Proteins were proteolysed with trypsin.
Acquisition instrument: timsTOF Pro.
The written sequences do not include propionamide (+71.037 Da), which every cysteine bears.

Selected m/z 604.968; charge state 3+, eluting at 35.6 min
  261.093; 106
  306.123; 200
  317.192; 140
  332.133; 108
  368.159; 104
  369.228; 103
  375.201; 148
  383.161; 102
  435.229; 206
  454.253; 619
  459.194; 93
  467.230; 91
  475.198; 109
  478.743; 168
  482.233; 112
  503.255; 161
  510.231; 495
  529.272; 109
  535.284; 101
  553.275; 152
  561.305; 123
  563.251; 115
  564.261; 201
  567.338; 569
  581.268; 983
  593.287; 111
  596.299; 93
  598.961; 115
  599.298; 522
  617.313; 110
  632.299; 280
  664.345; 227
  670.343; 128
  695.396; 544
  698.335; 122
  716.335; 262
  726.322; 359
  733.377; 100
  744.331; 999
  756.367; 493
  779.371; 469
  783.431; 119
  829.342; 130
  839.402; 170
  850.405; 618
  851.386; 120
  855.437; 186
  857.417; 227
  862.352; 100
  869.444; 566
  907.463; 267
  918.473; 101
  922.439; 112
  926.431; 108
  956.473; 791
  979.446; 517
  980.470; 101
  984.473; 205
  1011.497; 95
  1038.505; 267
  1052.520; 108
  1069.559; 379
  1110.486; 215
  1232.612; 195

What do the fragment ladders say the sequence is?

At charge 3+, a precursor m/z of 604.968 gives a neutral mass of 1811.882 Da.

y ladder as read from the C-terminus, with water plus a proton (19.018) as the base:
y ion 317.192: +298.174 = a stretch that the mass alone does not identify
y ion 454.253: +137.061 = H
y ion 567.338: +113.085 = L/I
y ion 695.396: +128.058 = Q
y ion 869.444: +174.048 = C(+71.04)
y ion 956.473: +87.029 = S
y ion 1069.559: +113.086 = L/I
y ion 1232.612: +163.053 = Y
Between the last y ion and the whole peptide (MH+): 580.28 = a stretch that the mass alone does not identify

The b series is read from the N-terminus and starts from a proton (1.007):
b ion 368.159: +367.152 = a stretch that the mass alone does not identify
b ion 510.231: +142.072 = possibly A + A
b ion 581.268: +71.037 = A
b ion 744.331: +163.063 = Y
b ion 857.417: +113.086 = L/I

Putting the steps together: [367.152 Da][142.072 Da]AYLSCQLH[298.174 Da]. This is not a full sequence. Leu and Ile weigh the same, so both are written L.

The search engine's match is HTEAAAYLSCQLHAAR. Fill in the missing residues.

367.152 Da is HTE, whose residues add up to 367.149.
142.072 Da is AA, whose residues add up to 142.074.
298.174 Da is AAR, whose residues add up to 298.175.
Calculated mass 1811.874 Da; observed 1811.882 Da.

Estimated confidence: 0.99
Ions assigned: y(3) 317.192; y(4) 454.253; y(5) 567.338; y(6) 695.396; y(7) 869.444; y(7)++ 435.229; y(8) 956.473; y(8)++ 478.743; y(9) 1069.559; y(9)++ 535.284; y(10) 1232.612; b(3) 368.159; b(5) 510.231; b(6) 581.268; b(7) 744.331; b(8) 857.417; b(7)-H2O 726.322; b(8)-H2O 839.402; b(9)-H2O 926.431; a(5) 482.233; a(6) 553.275; a(7) 716.335; precursor-H2O+++ 598.961
Another precursor seems to contribute: VMEAFEQAER, 2+, precursor 605.29. Ions: y(3) 375.201; y(4) 503.255; y(5) 632.299; y(6) 779.371; y(7) 850.405; y(8) 979.446; y(9) 1110.486